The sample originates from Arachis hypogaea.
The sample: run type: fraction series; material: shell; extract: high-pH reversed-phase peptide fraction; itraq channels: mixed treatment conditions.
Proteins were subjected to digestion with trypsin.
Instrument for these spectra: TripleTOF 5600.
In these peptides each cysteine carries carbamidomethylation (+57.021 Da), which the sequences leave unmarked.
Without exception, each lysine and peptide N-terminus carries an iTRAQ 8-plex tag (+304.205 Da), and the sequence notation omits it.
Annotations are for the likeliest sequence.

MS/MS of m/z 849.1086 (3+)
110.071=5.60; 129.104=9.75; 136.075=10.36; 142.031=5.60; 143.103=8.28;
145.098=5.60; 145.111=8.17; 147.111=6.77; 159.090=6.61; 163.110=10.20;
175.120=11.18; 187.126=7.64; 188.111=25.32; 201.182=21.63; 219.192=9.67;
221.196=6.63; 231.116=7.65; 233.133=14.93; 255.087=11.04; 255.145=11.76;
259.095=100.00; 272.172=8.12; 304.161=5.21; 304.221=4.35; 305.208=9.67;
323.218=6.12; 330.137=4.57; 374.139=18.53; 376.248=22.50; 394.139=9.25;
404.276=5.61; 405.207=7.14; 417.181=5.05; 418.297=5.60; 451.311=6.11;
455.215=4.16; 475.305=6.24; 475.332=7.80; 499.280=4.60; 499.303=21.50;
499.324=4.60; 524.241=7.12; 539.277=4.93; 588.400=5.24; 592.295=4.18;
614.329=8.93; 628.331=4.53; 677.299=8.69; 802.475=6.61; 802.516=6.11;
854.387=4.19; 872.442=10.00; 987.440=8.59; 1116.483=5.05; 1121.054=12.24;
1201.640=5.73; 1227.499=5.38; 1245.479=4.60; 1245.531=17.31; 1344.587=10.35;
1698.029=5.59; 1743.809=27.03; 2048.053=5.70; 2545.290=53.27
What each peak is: 1743.809 y15, 376.248 b1, 499.303 y4, 1245.531 y10, 255.145 y2-NH3, 175.120 y1, 1344.587 y11, 614.329 y5, 987.440 y8, 272.172 y2, 1227.499 y10-H2O, 588.400 b3, 1116.483 y9, 854.387 y7-H2O
Likeliest peptide: AVLVDGVSRVEEDEEDLNPR, probability 99%
PTMs: only the fixed ones | Precursor mass error: +2.6 ppm | Bonds covered: 11 of 19 | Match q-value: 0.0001